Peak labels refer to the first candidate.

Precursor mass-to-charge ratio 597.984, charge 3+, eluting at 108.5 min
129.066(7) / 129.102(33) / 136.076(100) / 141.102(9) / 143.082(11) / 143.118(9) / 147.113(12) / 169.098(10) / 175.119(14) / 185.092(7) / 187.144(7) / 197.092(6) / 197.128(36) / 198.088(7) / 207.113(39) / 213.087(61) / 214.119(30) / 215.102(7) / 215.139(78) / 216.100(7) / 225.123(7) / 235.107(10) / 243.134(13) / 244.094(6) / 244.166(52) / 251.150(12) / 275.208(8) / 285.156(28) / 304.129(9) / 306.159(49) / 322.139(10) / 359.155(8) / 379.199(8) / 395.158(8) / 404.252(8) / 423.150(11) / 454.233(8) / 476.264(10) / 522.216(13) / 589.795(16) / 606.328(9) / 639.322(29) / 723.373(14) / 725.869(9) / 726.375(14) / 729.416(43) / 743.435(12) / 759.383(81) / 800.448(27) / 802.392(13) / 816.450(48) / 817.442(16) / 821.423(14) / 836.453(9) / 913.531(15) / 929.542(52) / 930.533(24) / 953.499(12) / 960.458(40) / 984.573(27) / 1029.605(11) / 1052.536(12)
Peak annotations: 136.08 = Y immonium, 215.14 = a2, 929.54 = y8, 816.45 = y7, 729.42 = y6, 129.10 = y1-H2O, 726.38 = y13^2 13C, 243.13 = b2, 147.11 = y1, 423.15 = int(DSGY), 725.87 = y13^2, 275.21 = y2, 359.16 = int(VDSG), 404.25 = y3, 225.12 = b2-H2O
First choice: EIVDSGYVLSPEVEKK
Match confidence: very strong
PTMs: none; Elemental formula: C80H130N18O28; Calculated monoisotopic mass: 1790.9302 Da; Intensity explained: 34%; Bond coverage: 8 of 15; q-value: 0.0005; Order taken from the database: E1-I2, D4-V8, P11-V13

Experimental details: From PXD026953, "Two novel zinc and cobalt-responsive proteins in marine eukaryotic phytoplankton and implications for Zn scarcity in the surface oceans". Proteolysis was carried out with trypsin. Data acquired on Q Exactive.